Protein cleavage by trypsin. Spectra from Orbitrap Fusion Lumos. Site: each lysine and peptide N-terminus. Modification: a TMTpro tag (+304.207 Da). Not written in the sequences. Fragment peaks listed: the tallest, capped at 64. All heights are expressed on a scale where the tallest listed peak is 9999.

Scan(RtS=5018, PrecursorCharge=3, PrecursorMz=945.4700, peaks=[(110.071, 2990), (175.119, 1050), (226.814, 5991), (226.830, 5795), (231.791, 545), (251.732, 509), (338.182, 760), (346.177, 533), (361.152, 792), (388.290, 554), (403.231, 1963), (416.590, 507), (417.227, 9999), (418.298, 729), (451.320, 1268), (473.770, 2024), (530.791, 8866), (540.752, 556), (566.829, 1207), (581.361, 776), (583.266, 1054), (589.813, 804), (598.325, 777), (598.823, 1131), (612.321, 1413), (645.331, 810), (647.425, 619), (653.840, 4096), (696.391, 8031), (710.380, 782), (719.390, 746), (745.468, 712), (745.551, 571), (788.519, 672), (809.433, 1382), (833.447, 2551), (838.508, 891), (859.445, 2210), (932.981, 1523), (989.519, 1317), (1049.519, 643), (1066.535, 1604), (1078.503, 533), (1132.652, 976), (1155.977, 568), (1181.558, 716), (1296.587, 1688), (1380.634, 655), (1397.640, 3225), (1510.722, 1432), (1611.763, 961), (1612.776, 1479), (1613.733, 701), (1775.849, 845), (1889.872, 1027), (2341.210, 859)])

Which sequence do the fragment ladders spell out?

Precursor m/z 945.4700 at 3+ works out to 2833.388 Da neutral mass.

y ions in order from the C-terminus, measured from water plus a proton (19.018):
y1 175.119: +156.101 = R
y2 338.182: +163.063 = Y
y4 583.266: +245.084 = possibly M + N
y6 809.433: +226.167 = tentatively L/I + L/I
y8 1066.535: +257.102 = possibly A + W, or E + Q
y9 1181.558: +115.023 = D
y10 1296.587: +115.029 = D
y11 1397.640: +101.053 = T
y12 1510.722: +113.082 = L/I
y13 1611.763: +101.041 = T
Whole peptide (MH+) minus the last y ion: 1222.63 = residues left unassigned

Take a proton (1.007) as the start and read the b series from the N-terminus:
b1 418.298: +417.291 = L/I with the terminal +304.21
b2 581.361: +163.063 = Y
b3 696.391: +115.030 = D
b4 833.447: +137.056 = H

Between the cleavages of b 833.447 and y 1611.763, by the precursor mass: 390.19 = residues left unassigned

Combined: LYDH[390.19]TLTDD[257.102][226.167][245.084]YR. These steps give only the mass of each gap. L stands for leucine or isoleucine, which have the same mass.

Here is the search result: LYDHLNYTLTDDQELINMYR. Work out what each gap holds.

390.19: LNY, 390.190 by calculation
257.102: QE, 257.101 by calculation
226.167: LI, 226.168 by calculation
245.084: NM, 245.083 by calculation
The peptide's calculated mass is 2833.392 Da.

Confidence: very high, 99%
Explained peaks: {"110.071": "H immonium", "175.119": "y1", "338.182": "y2", "417.227": "b4++", "418.298": "b1", "473.770": "b5++", "530.791": "b6++", "581.361": "b2", "583.266": "y4", "612.321": "b7++", "653.840": "b8-H2O++", "696.391": "b3", "710.380": "b9-H2O++", "719.390": "b9++", "809.433": "y6", "833.447": "b4", "1066.535": "y8", "1181.558": "y9", "1296.587": "y10", "1397.640": "y11", "1510.722": "y12", "1611.763": "y13", "1612.776": "y13 13C"}